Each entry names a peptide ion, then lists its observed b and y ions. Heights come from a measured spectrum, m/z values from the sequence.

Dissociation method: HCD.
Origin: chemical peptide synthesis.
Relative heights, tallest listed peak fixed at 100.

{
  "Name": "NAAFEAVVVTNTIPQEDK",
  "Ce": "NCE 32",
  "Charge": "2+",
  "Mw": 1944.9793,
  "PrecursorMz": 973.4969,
  "ions": [
  {"mz": 147.113, "intensity": 2, "label": "y(1)"},
  {"mz": 186.087, "intensity": 13, "label": "b(2)"},
  {"mz": 257.124, "intensity": 18, "label": "b(3)"},
  {"mz": 262.140, "intensity": 3, "label": "y(2)"},
  {"mz": 391.182, "intensity": 6, "label": "y(3)"},
  {"mz": 404.193, "intensity": 4, "label": "b(4)"},
  {"mz": 519.241, "intensity": 2, "label": "y(4)"},
  {"mz": 533.235, "intensity": 5, "label": "b(5)"},
  {"mz": 604.273, "intensity": 10, "label": "b(6)"},
  {"mz": 616.294, "intensity": 100, "label": "y(5)"},
  {"mz": 703.341, "intensity": 10, "label": "b(7)"},
  {"mz": 729.378, "intensity": 5, "label": "y(6)"},
  {"mz": 802.409, "intensity": 5, "label": "b(8)"},
  {"mz": 830.425, "intensity": 3, "label": "y(7)"},
  {"mz": 901.478, "intensity": 2, "label": "b(9)"},
  {"mz": 944.468, "intensity": 4, "label": "y(8)"},
  {"mz": 1045.516, "intensity": 8, "label": "y(9)"},
  {"mz": 1144.584, "intensity": 8, "label": "y(10)"},
  {"mz": 1243.653, "intensity": 11, "label": "y(11)"},
  {"mz": 1342.721, "intensity": 5, "label": "y(12)"},
  {"mz": 1413.758, "intensity": 3, "label": "y(13)"},
  {"mz": 1542.801, "intensity": 1, "label": "y(14)"}
]
}

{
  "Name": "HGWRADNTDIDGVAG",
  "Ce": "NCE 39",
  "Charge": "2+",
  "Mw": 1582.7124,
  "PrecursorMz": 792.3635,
  "ions": [
  {"mz": 147.076, "intensity": 7, "label": "y(2)"},
  {"mz": 195.088, "intensity": 14, "label": "b(2)"},
  {"mz": 381.167, "intensity": 5, "label": "b(3)"},
  {"mz": 419.191, "intensity": 8, "label": "b(7) 2+"},
  {"mz": 469.715, "intensity": 5, "label": "b(8) 2+"},
  {"mz": 527.228, "intensity": 100, "label": "b(9) 2+"},
  {"mz": 583.771, "intensity": 9, "label": "b(10) 2+"},
  {"mz": 641.284, "intensity": 18, "label": "b(11) 2+"},
  {"mz": 669.795, "intensity": 7, "label": "b(12) 2+"},
  {"mz": 723.332, "intensity": 15, "label": "b(6)"},
  {"mz": 837.375, "intensity": 7, "label": "b(7)"},
  {"mz": 1053.450, "intensity": 49, "label": "b(9)"},
  {"mz": 1281.561, "intensity": 10, "label": "b(11)"},
  {"mz": 1338.582, "intensity": 8, "label": "b(12)"}
]
}

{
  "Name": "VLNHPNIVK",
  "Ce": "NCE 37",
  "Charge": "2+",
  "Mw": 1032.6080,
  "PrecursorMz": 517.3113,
  "ions": [
  {"mz": 147.113, "intensity": 62, "label": "y(1)"},
  {"mz": 213.160, "intensity": 33, "label": "b(2)"},
  {"mz": 246.181, "intensity": 26, "label": "y(2)"},
  {"mz": 285.684, "intensity": 1, "label": "y(5) 2+"},
  {"mz": 327.203, "intensity": 10, "label": "b(3)"},
  {"mz": 338.182, "intensity": 9, "label": "b(6) 2+"},
  {"mz": 354.214, "intensity": 14, "label": "y(6) 2+"},
  {"mz": 359.265, "intensity": 8, "label": "y(3)"},
  {"mz": 394.724, "intensity": 2, "label": "b(7) 2+"},
  {"mz": 411.235, "intensity": 12, "label": "y(7) 2+"},
  {"mz": 464.262, "intensity": 31, "label": "b(4)"},
  {"mz": 467.777, "intensity": 9, "label": "y(8) 2+"},
  {"mz": 473.308, "intensity": 12, "label": "y(4)"},
  {"mz": 561.314, "intensity": 8, "label": "b(5)"},
  {"mz": 570.361, "intensity": 100, "label": "y(5)"},
  {"mz": 675.357, "intensity": 55, "label": "b(6)"},
  {"mz": 707.420, "intensity": 12, "label": "y(6)"},
  {"mz": 788.441, "intensity": 31, "label": "b(7)"},
  {"mz": 821.463, "intensity": 19, "label": "y(7)"},
  {"mz": 887.510, "intensity": 3, "label": "b(8)"},
  {"mz": 934.547, "intensity": 5, "label": "y(8)"}
]
}